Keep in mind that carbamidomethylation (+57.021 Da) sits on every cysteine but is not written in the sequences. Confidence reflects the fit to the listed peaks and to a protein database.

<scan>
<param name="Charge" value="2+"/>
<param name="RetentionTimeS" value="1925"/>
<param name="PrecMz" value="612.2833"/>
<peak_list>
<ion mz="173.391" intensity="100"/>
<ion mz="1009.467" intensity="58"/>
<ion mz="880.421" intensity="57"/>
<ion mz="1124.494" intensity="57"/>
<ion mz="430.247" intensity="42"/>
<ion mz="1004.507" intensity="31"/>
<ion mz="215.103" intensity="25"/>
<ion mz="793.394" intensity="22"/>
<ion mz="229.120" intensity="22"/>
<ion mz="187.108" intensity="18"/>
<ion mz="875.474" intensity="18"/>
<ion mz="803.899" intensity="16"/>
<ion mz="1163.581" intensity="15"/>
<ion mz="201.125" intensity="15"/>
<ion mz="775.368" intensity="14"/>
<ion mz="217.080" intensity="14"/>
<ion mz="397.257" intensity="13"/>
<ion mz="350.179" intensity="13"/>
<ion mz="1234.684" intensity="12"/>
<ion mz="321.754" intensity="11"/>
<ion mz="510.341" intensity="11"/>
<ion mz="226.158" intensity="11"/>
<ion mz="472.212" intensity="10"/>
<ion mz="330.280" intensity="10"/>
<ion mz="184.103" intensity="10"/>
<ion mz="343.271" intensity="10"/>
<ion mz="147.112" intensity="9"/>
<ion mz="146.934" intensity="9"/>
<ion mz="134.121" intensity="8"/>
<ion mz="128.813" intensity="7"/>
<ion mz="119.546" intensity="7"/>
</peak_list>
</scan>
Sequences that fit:
  VDESESFPWK	confident
Modifications: none; Elemental formula: C56H78N12O19; Calculated mass: 1222.5506 Da; Matched intensity: 45%; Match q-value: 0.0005; From protein: Acyl-CoA dehydrogenase (acdA3, A0A0D8FWK1); Protein positions: 52-61; Measured neutral mass: 1222.552 Da; Cleavage: one end was not made by the enzyme; Stretches of unproven order: E5-F7, P8-W9
Interpreted peaks: 147.112 [y1], 187.108 [a2], 215.103 [b2], 430.247 [y3], 775.368 [y6-H2O], 793.394 [y6], 880.421 [y7], 1009.467 [y8], 1124.494 [y9]

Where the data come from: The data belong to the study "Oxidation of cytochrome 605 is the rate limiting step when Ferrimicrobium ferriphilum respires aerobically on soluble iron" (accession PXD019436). The sample was sourced from Ferrimicrobium acidiphilum DSM 19497. Experimental condition: run type: fraction series; strain: DSM 19497; material: cells; fraction: basic reverse phase fraction 06. enzyme=trypsin. MS/MS on Orbitrap Fusion, fragmentation by HCD.